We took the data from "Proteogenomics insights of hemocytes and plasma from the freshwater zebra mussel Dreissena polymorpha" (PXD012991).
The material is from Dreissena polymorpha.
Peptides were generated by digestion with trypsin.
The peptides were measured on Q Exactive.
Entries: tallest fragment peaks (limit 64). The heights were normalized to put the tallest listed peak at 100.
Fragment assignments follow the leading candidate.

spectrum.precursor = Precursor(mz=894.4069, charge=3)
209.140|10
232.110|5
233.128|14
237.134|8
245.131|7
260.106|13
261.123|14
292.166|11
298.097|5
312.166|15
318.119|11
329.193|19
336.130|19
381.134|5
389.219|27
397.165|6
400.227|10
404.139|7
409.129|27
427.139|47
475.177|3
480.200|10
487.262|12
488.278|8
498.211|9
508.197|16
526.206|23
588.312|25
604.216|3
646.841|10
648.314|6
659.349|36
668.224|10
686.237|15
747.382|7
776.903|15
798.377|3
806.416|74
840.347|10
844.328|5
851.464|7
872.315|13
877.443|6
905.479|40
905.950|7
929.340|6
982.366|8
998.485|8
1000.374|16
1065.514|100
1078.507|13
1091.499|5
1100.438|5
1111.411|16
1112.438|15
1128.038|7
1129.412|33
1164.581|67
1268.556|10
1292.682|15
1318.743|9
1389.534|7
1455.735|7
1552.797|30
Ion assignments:
329.193  y3 +PGR
400.227  y4 +A
487.262  y5 +S
588.312  y6 +T
659.349  y7 +A
806.416  y8 +F
905.479  y9 +V
1065.514  y10 +C[Carbamidomethyl]
1164.581  y11 +V
1292.682  y12 +K
646.841  y12++
1455.735  y13 +Y
1552.797  y14 +P
776.903  y14++
998.485  y18++
1078.507  y19++ +C[Carbamidomethyl]
1128.038  y20++ +V
427.139  b3 +EC[Carbamidomethyl]H
526.206  b4 +V
686.237  b5 +C[Carbamidomethyl]
872.315  b6 +W
929.340  b7 +G
1000.374  b8 +A
1129.412  b9 +E
1389.534  b11 +PY
312.166  y3-NH3
409.129  b3-H2O
508.197  b4-H2O
668.224  b5-H2O
982.366  b8-H2O
1111.411  b9-H2O
498.211  a4
209.140  HV-CO internal
232.110  VC[Carbamidomethyl]-CO internal
233.128  PY-CO internal
237.134  HV internal
260.106  VC[Carbamidomethyl] internal
261.123  PY internal
292.166  YK internal
298.097  C[Carbamidomethyl]H internal
389.219  PYK internal
397.165  C[Carbamidomethyl]HV internal
404.139  C[Carbamidomethyl]WG internal
475.177  C[Carbamidomethyl]WGA internal
648.314  PYKVC[Carbamidomethyl] internal
747.382  PYKVC[Carbamidomethyl]V internal
Proposed peptides:
#1 EC[Carbamidomethyl]HVC[Carbamidomethyl]WGAEPYKVC[Carbamidomethyl]VFATSAPGR (75%)
#2 something else (25%)
Precursor neutral mass: 2680.199 Da